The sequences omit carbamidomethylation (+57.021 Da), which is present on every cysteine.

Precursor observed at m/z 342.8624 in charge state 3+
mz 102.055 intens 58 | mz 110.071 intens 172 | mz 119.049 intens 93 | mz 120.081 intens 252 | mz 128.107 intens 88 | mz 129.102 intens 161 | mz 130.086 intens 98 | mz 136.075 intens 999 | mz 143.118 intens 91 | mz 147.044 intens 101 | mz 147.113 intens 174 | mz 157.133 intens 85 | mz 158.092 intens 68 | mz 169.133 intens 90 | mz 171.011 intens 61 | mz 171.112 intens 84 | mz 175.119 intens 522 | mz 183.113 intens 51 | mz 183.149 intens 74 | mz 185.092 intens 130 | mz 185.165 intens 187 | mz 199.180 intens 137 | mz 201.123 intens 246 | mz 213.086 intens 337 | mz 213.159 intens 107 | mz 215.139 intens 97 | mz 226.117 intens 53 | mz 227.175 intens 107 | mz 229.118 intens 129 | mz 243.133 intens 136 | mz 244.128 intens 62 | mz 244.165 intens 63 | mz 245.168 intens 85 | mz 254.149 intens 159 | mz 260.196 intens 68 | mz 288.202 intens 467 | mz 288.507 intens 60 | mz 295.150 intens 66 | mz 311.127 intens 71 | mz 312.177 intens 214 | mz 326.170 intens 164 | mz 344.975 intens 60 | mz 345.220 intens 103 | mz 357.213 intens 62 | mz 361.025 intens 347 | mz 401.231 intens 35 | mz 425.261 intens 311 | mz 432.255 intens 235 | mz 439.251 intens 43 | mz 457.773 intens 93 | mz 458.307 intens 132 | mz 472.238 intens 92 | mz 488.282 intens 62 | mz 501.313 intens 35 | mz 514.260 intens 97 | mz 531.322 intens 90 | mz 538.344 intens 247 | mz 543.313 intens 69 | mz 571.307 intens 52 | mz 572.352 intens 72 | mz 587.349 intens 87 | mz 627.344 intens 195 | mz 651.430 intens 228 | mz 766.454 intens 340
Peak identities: 136.075 Imm-Y, 175.119 y(1), 766.454 y(6), 425.261 y(3), 538.344 y(4), 432.255 y(7)^2, 651.430 y(5), 312.177 y(2), 110.071 Imm-H, 326.170 internal-PDL, 158.092 y(1)-NH3, 295.150 y(2)-NH3, 288.507 y(7)^3, 439.251 internal-PDLI
Hits:
  YPDLILHR	possible
  YPDLLIHR	possible
These differ only by I and L, which have the same mass.
Measured neutral mass: 1025.565 Da

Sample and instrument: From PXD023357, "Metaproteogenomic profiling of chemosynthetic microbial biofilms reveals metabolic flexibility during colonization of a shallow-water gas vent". Sample details: organism: microbial mat metagenome (Epsilon- and Gammaproteobacteria); material: filamentous microbial biofilm; setting: shallow-water marine gas vent, about 3 m depth; extract: total protein, Laemmli buffer and urea, in-gel trypsin digest; method: label-free nanoLC-MS/MS, C18, Q Exactive HF, data-dependent acquisition. Peptides were generated by digestion with trypsin.